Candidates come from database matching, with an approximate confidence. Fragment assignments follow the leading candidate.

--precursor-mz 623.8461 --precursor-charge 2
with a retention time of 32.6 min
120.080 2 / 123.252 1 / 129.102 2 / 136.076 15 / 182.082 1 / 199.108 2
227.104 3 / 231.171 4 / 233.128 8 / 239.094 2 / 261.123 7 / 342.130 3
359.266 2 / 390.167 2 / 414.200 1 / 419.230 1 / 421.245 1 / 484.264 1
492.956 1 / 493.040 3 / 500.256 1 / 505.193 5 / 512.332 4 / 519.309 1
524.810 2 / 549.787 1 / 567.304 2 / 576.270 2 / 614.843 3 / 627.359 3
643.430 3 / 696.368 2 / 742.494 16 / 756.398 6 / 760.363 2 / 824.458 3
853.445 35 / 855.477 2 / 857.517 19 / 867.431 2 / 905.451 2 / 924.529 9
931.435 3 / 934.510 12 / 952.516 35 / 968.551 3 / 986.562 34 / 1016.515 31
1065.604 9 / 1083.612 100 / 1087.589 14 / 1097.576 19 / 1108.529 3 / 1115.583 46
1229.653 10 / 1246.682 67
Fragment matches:
231.171,y2 +VL
359.266,y3 +K
643.430,y5 +RQ
742.494,y6 +V
857.517,y7 +D
986.562,y8 +E
1083.612,y9 +P
261.123,b2 +YP
390.167,b3 +E
505.193,b4 +D
760.363,b6 +VR
1016.515,b8 +QK
1115.583,b9 +V
968.551,y8-H2O
1065.604,y9-H2O
1097.576,b9-H2O
549.787,b9-NH3++
233.128,a2
1087.589,a9
614.843,p-H2O++
1246.682,p
199.108,PE-CO internal
227.104,PE internal
342.130,PED internal
512.332,VRQK internal
136.076,imm. Y
Assignment: YPEDVRQKVL
ID confidence: almost certain
Alternatives: n/a
Mods: none; Molecular formula: C56H91N15O17; Precursor mass error: +4.7 ppm; Cleavages seen: 9 of 9; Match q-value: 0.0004; From protein: Protein mono-ADP-ribosyltransferase PARP14 (PARP14, Q460N5); Location: 59-68; Measured neutral mass: 1245.678 Da; Stretches of unproven order: none

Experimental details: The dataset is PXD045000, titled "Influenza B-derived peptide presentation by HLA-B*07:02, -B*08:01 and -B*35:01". Sample: Homo sapiens. Sample details: strain: C1R.B*35:01; material: B-lymphoblastoid cells; genotype: transfected with HLA-B*35:01; treatment: uninfected; extract: HLA class I peptides immunopurified with W6/32 antibody; fraction: pool 4. Enzyme: none (no digestion step). The mass spectrometer was Q Exactive.